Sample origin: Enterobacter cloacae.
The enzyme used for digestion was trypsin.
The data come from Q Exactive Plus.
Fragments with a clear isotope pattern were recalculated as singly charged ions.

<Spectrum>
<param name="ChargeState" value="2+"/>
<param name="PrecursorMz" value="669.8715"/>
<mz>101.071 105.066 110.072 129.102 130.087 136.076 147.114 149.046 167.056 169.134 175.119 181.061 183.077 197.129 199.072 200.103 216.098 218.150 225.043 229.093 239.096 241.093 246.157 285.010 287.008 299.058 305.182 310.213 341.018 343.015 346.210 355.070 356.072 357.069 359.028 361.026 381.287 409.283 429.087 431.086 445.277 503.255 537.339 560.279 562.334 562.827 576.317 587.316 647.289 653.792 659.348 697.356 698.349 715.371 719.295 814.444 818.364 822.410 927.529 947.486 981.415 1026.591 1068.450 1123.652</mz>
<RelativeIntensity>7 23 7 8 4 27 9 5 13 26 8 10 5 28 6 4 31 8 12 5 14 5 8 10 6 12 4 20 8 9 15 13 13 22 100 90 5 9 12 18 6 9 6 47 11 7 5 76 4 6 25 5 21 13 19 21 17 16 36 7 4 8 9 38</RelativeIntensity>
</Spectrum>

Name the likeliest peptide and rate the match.
#1 SQPVLVQPGQTGK: almost certain, 99%

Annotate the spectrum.
m/z 147.114: y1
m/z 305.182: y3
m/z 587.316: y6
m/z 715.371: y7
m/z 814.444: y8
m/z 927.529: y9
m/z 1026.591: y10
m/z 1123.652: y11
m/z 562.334: y11²⁺
m/z 216.098: b2
m/z 129.102: y1-H2O
m/z 130.087: y1-NH3
m/z 697.356: y7-H2O
m/z 698.349: y7-NH3
m/z 199.072: b2-NH3
m/z 310.213: internal-PVL
m/z 409.283: internal-PVLV
m/z 537.339: internal-PVLVQ
m/z 101.071: Imm-Q